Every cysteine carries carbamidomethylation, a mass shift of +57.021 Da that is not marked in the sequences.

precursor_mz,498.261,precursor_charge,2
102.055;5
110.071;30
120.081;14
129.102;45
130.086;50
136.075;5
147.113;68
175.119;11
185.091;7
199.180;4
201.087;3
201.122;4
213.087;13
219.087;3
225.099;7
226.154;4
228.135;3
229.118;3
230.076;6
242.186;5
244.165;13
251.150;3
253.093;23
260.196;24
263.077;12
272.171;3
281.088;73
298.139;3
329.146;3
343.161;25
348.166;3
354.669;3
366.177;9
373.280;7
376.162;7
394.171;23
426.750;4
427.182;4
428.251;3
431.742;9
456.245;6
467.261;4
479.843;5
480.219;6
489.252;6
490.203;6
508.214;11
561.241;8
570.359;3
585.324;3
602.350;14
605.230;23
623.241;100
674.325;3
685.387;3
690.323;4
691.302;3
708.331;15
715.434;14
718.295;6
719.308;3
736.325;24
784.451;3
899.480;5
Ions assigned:
147.113 y1 +K
260.196 y2 +I
373.280 y3 +I
602.350 y5 +ND
715.434 y6 +I
426.750 y7^2 +H
281.088 b2 +(+27.99)-DH
394.171 b3 +I
508.214 b4 +N
623.241 b5 +D
736.325 b6 +I
129.102 y1-H2O
130.086 y1-NH3
242.186 y2-H2O
585.324 y5-NH3
263.077 b2-H2O
376.162 b3-H2O
490.203 b4-H2O
605.230 b5-H2O
253.093 a2
366.177 a3
480.219 a4
708.331 a6
489.252 precursor-H2O^2
201.122 DI-CO internal
228.135 IN internal
229.118 DI internal
230.076 ND internal
251.150 HI internal
343.161 IND internal
456.245 INDI internal
110.071 imm(H)
Candidate: (+27.99)-DHINDIIK (prob. 90%)
Modified residues: formylation on the N-terminus
Calculated monoisotopic mass: 994.5084 Da
Matched intensity: 79%
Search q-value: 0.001
Protein: Ras GTPase-activating-like protein IQGAP1 (IQGAP1, P46940)
Species: Homo sapiens
Observed mass: 994.507 Da

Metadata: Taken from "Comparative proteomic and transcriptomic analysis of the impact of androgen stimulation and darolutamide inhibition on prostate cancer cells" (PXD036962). The sample comes from Homo sapiens. Recorded for this sample: strain: VCaP; material: prostate cancer cell line. Enzyme: trypsin. The instrument was Q Exactive Plus, and the fragmentation method was HCD.